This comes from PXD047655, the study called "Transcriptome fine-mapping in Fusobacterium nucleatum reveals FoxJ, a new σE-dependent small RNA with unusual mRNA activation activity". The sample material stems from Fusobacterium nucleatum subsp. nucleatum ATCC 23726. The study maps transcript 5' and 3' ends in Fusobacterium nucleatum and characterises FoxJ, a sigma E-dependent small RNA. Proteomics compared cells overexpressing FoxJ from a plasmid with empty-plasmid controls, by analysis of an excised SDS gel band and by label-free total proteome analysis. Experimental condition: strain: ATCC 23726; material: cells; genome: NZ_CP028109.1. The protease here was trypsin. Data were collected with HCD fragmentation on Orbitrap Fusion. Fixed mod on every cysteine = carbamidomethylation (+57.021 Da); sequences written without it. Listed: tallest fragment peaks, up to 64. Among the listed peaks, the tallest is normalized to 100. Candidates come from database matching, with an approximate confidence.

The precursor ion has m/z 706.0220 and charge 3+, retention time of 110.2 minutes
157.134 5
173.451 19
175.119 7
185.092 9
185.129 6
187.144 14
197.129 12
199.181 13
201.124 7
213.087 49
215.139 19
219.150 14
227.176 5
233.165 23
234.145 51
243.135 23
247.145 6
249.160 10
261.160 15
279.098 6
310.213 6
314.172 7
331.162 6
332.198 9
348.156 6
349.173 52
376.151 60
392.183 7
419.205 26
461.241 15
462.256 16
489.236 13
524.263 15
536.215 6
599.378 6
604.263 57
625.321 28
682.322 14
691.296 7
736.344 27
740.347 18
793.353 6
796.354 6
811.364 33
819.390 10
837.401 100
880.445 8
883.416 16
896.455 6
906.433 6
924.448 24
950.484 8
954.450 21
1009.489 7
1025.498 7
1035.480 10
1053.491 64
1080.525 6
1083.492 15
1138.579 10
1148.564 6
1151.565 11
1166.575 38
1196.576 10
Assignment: KEGFGYELELIPDYLN[Deamidated]SK
Assignment confidence: firm
Modified residues: deamidation on N16 | Elemental formula: C98H146N20O32 | Explained intensity: 71% | Backbone bonds with an ion: 11 of 17 | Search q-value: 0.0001 | Source protein: 4-phosphoerythronate dehydrogenase (pdxB, D5RE86) | Position in protein: 22-39 | Protein's organism: Fusobacterium nucleatum | Order not shown by the fragments: K1-Y6, S17-K18
What each peak is: 185.092 int. PD-CO, 199.181 int. LI-CO, 213.087 int. PD, 215.139 int. EL-CO, 227.176 int. LI, 234.145 y2, 243.135 int. EL, 279.098 int. DY, 331.162 y3-H2O, 349.173 y3, 376.151 int. PDY, 392.183 int. DYL, 419.205 y7(2+), 462.256 y4, 489.236 int. IPDY, 604.263 int. PDYLN[Deamidated], 625.321 y5, 682.322 b6, 691.296 int. PDYLN[Deamidated]S, 740.347 y6, 793.353 b7-H2O, 811.364 b7, 819.390 y7-H2O, 837.401 y7, 896.455 a8, 906.433 b8-H2O, 924.448 b8, 950.484 y8, 1025.498 a9, 1035.480 b9-H2O, 1053.491 b9, 1138.579 a10, 1148.564 b10-H2O, 1166.575 b10